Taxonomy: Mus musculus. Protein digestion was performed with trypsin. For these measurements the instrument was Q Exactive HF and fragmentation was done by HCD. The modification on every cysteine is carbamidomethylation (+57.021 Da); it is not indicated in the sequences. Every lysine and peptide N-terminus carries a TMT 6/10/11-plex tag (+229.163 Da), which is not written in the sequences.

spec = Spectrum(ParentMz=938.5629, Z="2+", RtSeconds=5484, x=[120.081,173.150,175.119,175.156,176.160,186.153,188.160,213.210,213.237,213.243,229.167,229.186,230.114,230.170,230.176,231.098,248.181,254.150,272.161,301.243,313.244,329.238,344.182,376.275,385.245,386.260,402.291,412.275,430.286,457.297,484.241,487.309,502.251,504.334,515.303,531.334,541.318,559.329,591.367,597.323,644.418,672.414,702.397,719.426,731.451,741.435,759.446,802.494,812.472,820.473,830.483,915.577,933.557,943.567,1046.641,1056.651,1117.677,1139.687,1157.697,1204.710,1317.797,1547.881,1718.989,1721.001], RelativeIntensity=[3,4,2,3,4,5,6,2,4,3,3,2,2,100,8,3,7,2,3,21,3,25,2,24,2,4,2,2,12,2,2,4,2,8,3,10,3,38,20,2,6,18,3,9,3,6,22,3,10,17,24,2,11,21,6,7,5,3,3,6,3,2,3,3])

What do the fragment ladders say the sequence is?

For the precursor at m/z 938.5629 in charge state 2+, the neutral mass is 1875.111 Da.

In the y series, reading runs from the C-terminus and begins at water plus a proton (19.018):
y1 376.275: +357.257 = K(+229.16)
y2 504.334: +128.059 = Q
y3 591.367: +87.033 = S
y4 719.426: +128.059 = Q
y5 820.473: +101.047 = T
y6 933.557: +113.084 = L/I
y7 1046.641: +113.084 = L/I
y8 1117.677: +71.036 = A
y9 1204.710: +87.033 = S
y10 1317.797: +113.087 = L/I
y12 1547.881: +230.084 = a gap that fits E + T (order open)
From the final y ion to the whole peptide (MH+): 328.24 = V with the terminal +229.16

We read the b series from the N-terminus, starting from a proton (1.007):
b1 329.238: +328.231 = V with the terminal +229.16
b2 430.286: +101.048 = T
b3 559.329: +129.043 = E
b4 672.414: +113.085 = L/I
b5 759.446: +87.032 = S
b6 830.483: +71.037 = A
b7 943.567: +113.084 = L/I
b8 1056.651: +113.084 = L/I
b9 1157.697: +101.046 = T

Record: peptide VTELSALLTQSQK, matched; mass 1875.108 Da, calculated. The steps do not tell L from I, so the letters chosen there are not shown by the ladders.

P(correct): 99%
Labelled peaks:
230.11  int. TQ
230.17  intact tag
231.10  int. TE
254.15  int. LSA-18
272.16  int. LSA
301.24  a1
329.24  b1
344.18  int. TEL
376.28  y1
385.25  int. LSAL
402.29  a2
412.28  b2-18
430.29  b2
487.31  y2-17
504.33  y2
531.33  a3
541.32  b3-18
559.33  b3
591.37  y3
644.42  a4
672.41  b4
702.40  y4-17
719.43  y4
731.45  a5
741.44  b5-18
759.45  b5
812.47  b6-18
820.47  y5
830.48  b6
915.58  a7
933.56  y6
943.57  b7
1046.64  y7
1056.65  b8
1117.68  y8
1139.69  b9-18
1157.70  b9
1204.71  y9
1317.80  y10
1547.88  y12